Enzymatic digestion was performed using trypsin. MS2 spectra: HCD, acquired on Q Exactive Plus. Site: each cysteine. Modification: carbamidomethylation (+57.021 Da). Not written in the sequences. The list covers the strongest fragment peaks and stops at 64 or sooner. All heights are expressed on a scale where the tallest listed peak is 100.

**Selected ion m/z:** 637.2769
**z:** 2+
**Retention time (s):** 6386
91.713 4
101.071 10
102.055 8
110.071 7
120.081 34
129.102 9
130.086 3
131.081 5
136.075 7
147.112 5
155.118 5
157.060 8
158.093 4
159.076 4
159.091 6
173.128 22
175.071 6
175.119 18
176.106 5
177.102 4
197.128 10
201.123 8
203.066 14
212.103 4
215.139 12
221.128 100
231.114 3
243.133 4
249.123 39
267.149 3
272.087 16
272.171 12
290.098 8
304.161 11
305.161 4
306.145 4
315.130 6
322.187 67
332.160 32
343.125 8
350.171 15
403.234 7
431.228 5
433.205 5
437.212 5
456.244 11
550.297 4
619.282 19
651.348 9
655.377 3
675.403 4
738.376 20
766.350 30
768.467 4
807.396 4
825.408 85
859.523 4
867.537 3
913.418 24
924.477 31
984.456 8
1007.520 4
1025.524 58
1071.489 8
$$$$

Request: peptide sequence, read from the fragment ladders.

The precursor at m/z 637.2769, charge 2+, has a neutral mass of 1272.539 Da.

y series, read from the C-terminus, beginning at water plus a proton (19.018):
y1 175.119: +156.101 = R
y2 304.161: +129.042 = E
y3 433.205: +129.044 = E
y4 619.282: +186.077 = W
y5 766.350: +147.068 = F
y6 913.418: +147.068 = F
y7 984.456: +71.038 = A
y8 1071.489: +87.033 = S
MH+ exceeds the last y ion by 202.06, corresponding to a gap consistent with D + S

b ions in order from the N-terminus, measured from a proton (1.007):
b2 203.066: +202.059 = a gap consistent with A + M, or D + S
b3 290.098: +87.032 = S

What the steps support is [202.059 Da]SAFFWEER; they leave the rest open.

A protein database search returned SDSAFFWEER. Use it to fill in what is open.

The gap of 202.059 is SD, calculated 202.059.
The whole peptide comes to 1272.541 Da, against 1272.539 measured.

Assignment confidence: near certain
What each peak is:
175.119: y_1
304.161: y_2
433.205: y_3
619.282: y_4
766.350: y_5
913.418: y_6
984.456: y_7
1071.489: y_8
203.066: b_2
290.098: b_3
158.093: y_1-NH3
272.087: b_3-H2O
343.125: b_4-H2O
175.071: a_2
306.145: int. SAF
102.055: immonium E
120.081: immonium F
159.091: immonium W
Further peaks fit a co-eluting peptide: TFTVSSTLDFR, 2+, precursor 637.32. Ions: b_2 249.123, y_2 322.187, b_3 350.171, y_3 437.212, y_4 550.297, y_5 651.348, y_6 738.376, y_7 825.408, y_8 924.477, y_9 1025.524